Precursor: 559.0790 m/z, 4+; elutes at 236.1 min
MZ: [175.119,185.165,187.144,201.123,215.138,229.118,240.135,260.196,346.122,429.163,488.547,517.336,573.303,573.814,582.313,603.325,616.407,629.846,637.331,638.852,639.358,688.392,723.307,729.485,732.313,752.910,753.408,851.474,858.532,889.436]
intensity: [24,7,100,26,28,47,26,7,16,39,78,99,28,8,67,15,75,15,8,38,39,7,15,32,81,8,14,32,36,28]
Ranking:
- IDFKHPIPAGSIVELVGTVIK, 90%
Modified residues: none
Elemental formula: C105H173N25O28
Monoisotopic mass: 2232.2882 Da
Error: -0.6 ppm
Cleavages seen: 9 of 20
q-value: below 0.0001
Species: Pseudomonas putida
Order not shown by the fragments: I1-D2, F3-I7, P8-S11, G17-V19, I20-K21
Peak identities: y_2 at 260.196, y_5 at 517.336, y_6 at 616.407, y_7 at 729.485, y_8 at 858.532, b_2 at 229.118, b_7 at 851.474, b_11++ at 582.313, b_12++ at 638.852, b_13++ at 688.392, b_14++ at 752.910, b_11-H2O++ at 573.303, b_12-H2O++ at 629.846, a_2 at 201.123, b_12++ isotope at 639.358, b_14++ isotope at 753.408

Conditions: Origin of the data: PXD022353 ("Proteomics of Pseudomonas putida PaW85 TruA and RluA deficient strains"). The sample analysed here came from Pseudomonas putida KT2440. Sample details: strain: PaW85 (KT2440 isogenic); material: whole cells; genotype: wild type; medium: M9 glucose + casamino acids; time: mid-log phase. The digesting enzyme was trypsin. The experiment used LTQ Orbitrap XL as its mass spectrometer.